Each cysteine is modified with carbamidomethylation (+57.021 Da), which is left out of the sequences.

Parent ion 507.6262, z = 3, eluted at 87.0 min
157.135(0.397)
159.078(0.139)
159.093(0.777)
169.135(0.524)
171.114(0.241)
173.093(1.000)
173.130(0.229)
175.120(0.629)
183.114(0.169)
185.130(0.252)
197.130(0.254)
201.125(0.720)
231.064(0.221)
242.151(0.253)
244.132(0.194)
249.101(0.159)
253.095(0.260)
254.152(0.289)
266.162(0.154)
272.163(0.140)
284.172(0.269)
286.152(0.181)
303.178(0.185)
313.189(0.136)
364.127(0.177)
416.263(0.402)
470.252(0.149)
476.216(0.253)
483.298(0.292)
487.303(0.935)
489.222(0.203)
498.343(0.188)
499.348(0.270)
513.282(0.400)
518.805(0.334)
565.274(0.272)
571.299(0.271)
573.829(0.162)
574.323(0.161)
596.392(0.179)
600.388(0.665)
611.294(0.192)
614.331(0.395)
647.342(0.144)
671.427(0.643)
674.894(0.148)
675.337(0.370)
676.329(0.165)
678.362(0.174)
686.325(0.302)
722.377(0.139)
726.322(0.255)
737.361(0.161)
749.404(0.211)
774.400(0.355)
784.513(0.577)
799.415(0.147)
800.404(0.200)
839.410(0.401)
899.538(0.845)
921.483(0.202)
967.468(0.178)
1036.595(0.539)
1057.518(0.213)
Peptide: TAALQHDLALALQR
Estimated confidence: almost certain, 99%
Modifications: none | Elemental formula: C66H113N21O20 | Protein: F-actin-capping protein subunit beta (732972, Q1HPW1) | Protein positions: 255-268 | Neutral mass: 1519.857 Da | Stretches of unproven order: T1-A2, L4-Q5
Annotated peaks: {"173.093": "b2+", "487.303": "y4+", "899.538": "y8+", "600.388": "y5+", "671.427": "y6+", "175.120": "y1+", "784.513": "y7+", "1036.595": "y9+", "416.263": "y3+", "518.805": "y9++", "921.483": "b9+", "244.132": "b3+", "303.178": "y2+", "286.152": "y2-NH3+", "573.829": "y10-H2O++", "574.323": "y10-NH3++", "737.361": "b7+", "674.894": "y12++", "313.189": "int. ALQ"}
Another precursor seems to contribute: VAYHFGVPVGAEWTGTAHK, charge 4, m/z 507.51; its peaks: b2+ 171.114, y2+ 284.172, y5+ 513.282, y6+ 614.331, b7+ 774.400, y10+ 1057.518

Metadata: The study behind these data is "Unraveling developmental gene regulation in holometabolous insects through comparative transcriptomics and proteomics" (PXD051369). The analysed material came from Bombyx mori. Recorded for this sample: material: whole animal; time: egg, freshly laid (white); stage: egg. The sample was digested using trypsin. Instrument = Orbitrap Exploris 480; fragmentation = HCD.